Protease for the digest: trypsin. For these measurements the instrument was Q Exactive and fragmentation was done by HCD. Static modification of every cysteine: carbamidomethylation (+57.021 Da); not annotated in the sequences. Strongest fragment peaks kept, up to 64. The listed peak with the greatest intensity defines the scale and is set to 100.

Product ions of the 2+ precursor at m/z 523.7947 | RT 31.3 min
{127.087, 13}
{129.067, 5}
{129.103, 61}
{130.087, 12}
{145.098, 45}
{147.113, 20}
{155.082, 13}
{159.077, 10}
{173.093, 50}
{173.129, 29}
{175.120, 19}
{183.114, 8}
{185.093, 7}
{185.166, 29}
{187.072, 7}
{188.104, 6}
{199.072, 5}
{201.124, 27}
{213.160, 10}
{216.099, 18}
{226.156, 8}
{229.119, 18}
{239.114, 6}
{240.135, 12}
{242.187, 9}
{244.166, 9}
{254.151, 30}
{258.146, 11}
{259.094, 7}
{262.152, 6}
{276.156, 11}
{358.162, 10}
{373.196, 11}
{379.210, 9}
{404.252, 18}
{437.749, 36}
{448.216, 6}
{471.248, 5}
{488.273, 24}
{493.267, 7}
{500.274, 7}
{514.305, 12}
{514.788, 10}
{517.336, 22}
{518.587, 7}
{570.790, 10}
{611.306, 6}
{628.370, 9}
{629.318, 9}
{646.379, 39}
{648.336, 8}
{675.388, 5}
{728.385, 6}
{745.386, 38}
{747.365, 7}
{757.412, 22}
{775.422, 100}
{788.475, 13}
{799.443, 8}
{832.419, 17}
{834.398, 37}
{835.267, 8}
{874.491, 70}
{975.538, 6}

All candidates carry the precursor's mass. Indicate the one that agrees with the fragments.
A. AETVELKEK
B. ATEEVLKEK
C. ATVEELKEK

Answer: C, ATVEELKEK. Match counts for b and y ions: 7 for A, 9 for B and 11 for C.

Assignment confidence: probable
Interpreted peaks:
y1-H2O	129.103
y1-NH3	130.087
a2	145.098
y1	147.113
b2-H2O	155.082
b2	173.093
TV-CO internal	173.129
TV-H2O internal	183.114
TV internal	201.124
VE internal	229.119
LK internal	242.187
a3	244.166
b3-H2O	254.151
y2-H2O	258.146
EE internal	259.094
y2	276.156
VEE internal	358.162
y6-H2O++	379.210
y3	404.252
y7++	437.749
VEEL internal	471.248
y8++	488.273
EELK internal	500.274
parent-H2O++	514.788
y4	517.336
y5-H2O	628.370
y5	646.379
y6-H2O	757.412
y6	775.422
y7	874.491
y8	975.538